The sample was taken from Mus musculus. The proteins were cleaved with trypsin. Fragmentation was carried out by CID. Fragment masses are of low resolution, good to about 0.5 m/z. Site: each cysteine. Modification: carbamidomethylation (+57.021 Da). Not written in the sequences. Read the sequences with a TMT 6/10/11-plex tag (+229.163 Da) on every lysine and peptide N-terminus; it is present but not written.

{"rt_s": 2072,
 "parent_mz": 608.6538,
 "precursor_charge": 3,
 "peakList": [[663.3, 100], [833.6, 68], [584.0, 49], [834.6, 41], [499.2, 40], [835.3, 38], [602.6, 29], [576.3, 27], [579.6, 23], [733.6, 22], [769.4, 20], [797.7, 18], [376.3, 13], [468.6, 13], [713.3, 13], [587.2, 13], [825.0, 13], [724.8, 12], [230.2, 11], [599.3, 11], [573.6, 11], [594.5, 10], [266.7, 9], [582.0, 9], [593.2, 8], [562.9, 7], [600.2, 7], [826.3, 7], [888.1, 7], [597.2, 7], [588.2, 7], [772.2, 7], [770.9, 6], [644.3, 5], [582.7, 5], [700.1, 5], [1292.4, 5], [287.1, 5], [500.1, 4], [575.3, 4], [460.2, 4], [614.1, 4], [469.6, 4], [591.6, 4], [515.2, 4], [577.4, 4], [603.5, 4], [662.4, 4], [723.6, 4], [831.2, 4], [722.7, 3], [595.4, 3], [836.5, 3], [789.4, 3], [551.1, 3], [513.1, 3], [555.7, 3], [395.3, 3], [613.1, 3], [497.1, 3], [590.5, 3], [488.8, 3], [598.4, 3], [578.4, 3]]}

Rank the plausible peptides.
GPDNSMGFGAERK, secure, 99%

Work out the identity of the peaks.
{"266.7": "y2++", "287.1": "b1+", "376.3": "y1+", "395.3": "y5++", "468.6": "y6++", "499.2": "b3+", "500.1": "b3+ M+1", "562.9": "y8++", "573.6": "b10-H2O++", "602.6": "prec-H2O+++", "613.1": "b4+", "663.3": "y10++", "724.8": "b12++", "769.4": "y12++", "789.4": "y5+", "1292.4": "b11+"}

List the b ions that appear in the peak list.
b1, b3, b4, b11 and b12.